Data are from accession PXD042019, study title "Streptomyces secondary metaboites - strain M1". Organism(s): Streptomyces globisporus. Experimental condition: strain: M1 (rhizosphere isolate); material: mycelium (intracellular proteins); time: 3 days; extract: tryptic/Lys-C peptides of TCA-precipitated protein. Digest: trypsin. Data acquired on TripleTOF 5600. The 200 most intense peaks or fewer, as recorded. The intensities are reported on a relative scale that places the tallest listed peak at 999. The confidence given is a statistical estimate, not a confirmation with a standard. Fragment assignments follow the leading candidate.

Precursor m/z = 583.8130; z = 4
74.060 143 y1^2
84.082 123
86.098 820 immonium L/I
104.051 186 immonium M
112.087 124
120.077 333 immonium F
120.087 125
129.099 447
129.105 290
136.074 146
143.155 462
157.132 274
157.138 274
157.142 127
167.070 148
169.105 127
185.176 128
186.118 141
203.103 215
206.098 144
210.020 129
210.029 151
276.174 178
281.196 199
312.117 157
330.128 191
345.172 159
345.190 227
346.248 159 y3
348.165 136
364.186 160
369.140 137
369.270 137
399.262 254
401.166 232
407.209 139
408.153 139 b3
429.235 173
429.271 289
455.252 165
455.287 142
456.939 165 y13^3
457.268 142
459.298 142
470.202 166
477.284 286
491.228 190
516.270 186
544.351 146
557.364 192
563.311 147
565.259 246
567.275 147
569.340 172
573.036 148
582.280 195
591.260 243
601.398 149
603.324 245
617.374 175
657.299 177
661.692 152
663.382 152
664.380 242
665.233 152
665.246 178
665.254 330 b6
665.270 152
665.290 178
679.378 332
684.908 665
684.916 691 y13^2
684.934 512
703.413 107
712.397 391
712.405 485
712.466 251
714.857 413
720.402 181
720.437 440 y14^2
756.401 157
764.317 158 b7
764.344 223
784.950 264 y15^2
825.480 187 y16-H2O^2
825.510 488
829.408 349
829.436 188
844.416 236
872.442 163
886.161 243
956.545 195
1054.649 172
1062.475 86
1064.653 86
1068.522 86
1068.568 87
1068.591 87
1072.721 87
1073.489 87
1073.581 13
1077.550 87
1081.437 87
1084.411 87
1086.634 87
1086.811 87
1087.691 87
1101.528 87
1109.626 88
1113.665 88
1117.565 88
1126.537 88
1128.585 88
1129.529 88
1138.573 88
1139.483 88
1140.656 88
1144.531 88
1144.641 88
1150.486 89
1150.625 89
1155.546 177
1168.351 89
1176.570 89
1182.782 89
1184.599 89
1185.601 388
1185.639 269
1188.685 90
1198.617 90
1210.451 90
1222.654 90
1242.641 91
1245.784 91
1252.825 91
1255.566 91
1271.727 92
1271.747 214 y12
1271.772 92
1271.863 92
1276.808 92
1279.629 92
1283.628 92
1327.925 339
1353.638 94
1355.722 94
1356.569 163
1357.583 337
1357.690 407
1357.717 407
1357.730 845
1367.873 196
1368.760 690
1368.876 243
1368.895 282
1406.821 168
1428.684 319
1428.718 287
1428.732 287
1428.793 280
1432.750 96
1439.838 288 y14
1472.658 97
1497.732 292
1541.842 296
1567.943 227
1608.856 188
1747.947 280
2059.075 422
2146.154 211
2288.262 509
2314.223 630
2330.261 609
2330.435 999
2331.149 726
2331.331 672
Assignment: MFEEAGVEAPANLADLKTVAKK
Assignment confidence: 90%
Close rivals: none found
PTMs: none
Calculated monoisotopic mass: 2331.2144 Da
Precursor error: +3.6 ppm
Cleavages seen: 8 of 21
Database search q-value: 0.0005
Protein: Maltodextrin ABC transporter, substrate-binding protein MdxE (SGL43_01338, A0ABM9GUI5)
Precursor neutral mass: 2331.223 Da
Order not fixed by the main ion series: M1-E3, E4-G6, A11-V19, A20-K21